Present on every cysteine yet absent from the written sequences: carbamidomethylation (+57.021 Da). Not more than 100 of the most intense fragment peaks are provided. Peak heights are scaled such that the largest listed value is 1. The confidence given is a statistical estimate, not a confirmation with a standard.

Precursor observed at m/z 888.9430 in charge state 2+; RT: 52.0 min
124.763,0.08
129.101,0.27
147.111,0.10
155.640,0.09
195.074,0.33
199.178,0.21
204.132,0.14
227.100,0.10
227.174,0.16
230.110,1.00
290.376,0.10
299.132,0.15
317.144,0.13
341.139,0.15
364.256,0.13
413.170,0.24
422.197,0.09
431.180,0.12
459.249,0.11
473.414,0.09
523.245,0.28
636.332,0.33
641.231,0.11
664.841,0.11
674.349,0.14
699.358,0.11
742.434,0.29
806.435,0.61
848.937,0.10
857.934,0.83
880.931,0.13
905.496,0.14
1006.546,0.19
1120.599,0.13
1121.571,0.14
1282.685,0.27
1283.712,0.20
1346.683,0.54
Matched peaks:
m/z 147.111: y1 +K
m/z 204.132: y2 +G
m/z 422.197: y4 +M(ox)A
m/z 523.245: y5 +T
m/z 636.332: y6 +L
m/z 806.435: y8 +GI
m/z 905.496: y9 +V
m/z 1006.546: y10 +T
m/z 1120.599: y11 +N
m/z 1346.683: y13 +PE
m/z 230.110: b2 +TQ
m/z 317.144: b3 +S
m/z 431.180: b4 +N
m/z 129.101: y1-H2O
m/z 459.249: y5-CH4SO
m/z 742.434: y8-CH4SO
m/z 1282.685: y13-CH4SO
m/z 664.841: y13-H2O++
m/z 299.132: b3-H2O
m/z 413.170: b4-H2O
m/z 199.178: int IL-CO
m/z 227.100: int PE
m/z 227.174: int IL
m/z 341.139: int NPE
Call: TQSNPENTVGILTM(ox)AGK [0.99]
PTMs: oxidation on M14
Chemical formula: C73H125N21O28S
Share of listed intensity explained: 69%
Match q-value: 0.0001
Neutral mass: 1775.871 Da
Residues the ladder does not order: T1-Q2, P5-E6, G10-I11, M14-A15

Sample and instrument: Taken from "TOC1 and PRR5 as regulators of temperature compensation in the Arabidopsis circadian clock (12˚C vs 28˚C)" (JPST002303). The sample was prepared from Arabidopsis thaliana. The proteins had been digested by trypsin. Tandem mass spectra were obtained on Orbitrap Exploris 480 by means of HCD fragmentation.